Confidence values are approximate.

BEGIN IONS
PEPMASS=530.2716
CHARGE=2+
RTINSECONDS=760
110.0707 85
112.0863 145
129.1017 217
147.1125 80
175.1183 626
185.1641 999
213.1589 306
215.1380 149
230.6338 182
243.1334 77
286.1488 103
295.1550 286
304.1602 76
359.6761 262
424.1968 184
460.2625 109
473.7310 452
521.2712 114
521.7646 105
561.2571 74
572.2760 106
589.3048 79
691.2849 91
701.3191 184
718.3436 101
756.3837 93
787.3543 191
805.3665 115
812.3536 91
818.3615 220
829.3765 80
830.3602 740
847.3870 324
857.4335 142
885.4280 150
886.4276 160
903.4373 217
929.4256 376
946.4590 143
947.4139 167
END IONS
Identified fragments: imm(R-NH3) 112.0863 | y1 175.1183 | a2 185.1641 | b2 213.1589 | y2-H2O 286.1488 | y4²⁺ 295.1550 | y2 304.1602 | y5²⁺ 359.6761 | y6²⁺ 424.1968 | y3 460.2625 | y7²⁺ 473.7310 | p-H2O²⁺ 521.2712 | p-NH3²⁺ 521.7646 | y4-NH3 572.2760 | y4 589.3048 | y5-NH3 701.3191 | y5 718.3436 | b6 756.3837 | y6-H2O 829.3765 | y6-NH3 830.3602 | y6 847.3870 | a7 857.4335 | b7 885.4280 | b7 13C 886.4276 | y7-NH3 929.4256 | y7 946.4590
Possible peptides:
* IVEEERER [confident]
Modifications: none; Elemental formula: C43H74N14O17; Precursor mass error: -6.6 ppm; Intensity explained: 77%; Bonds covered: 7 of 7; Protein match: Coiled-coil domain-containing protein 137 (CCDC137, Q6PK04); Location: 250-257; Taxon: Homo sapiens; Measured neutral mass: 1058.529 Da; Residues whose order the peaks leave open: none

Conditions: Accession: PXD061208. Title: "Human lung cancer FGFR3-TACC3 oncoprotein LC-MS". Organism(s): Homo sapiens. Experimental condition: strain: A549; material: cell lysate immunoprecipitate; genotype: FGFR3 overexpression; extract: anti-FLAG immunoprecipitation. The protease used was trypsin. Fragment spectra were generated by HCD and measured on Orbitrap Exploris 480.